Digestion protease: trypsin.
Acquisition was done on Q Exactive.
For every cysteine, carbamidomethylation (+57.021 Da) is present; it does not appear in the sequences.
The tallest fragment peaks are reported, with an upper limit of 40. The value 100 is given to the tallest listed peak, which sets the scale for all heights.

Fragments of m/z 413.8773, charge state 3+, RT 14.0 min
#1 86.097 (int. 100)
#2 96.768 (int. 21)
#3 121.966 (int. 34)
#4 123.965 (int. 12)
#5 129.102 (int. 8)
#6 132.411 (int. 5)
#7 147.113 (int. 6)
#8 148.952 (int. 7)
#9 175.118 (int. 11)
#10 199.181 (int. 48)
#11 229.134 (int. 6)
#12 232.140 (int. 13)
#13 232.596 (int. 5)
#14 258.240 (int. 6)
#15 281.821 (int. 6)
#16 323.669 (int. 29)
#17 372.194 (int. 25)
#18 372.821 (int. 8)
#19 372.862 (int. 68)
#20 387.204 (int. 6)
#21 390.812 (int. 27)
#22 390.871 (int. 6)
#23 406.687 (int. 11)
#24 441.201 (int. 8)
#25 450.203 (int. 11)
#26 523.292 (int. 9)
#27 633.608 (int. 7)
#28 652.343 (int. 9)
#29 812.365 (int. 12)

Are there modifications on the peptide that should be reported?
No modification to report.

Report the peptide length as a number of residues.
Length: 10 residues.

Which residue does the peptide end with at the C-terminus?
R, that is, arginine.

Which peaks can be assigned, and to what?
175.118 → y1
232.140 → y2
523.292 → y4
652.343 → y5
812.365 → y6
406.687 → y6^2+
450.203 → y7^2+
441.201 → y7-H2O^2+
199.181 → a2
86.097 → immonium L/I

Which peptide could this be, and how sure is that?
* LLNSCEYKGR: very high, 99%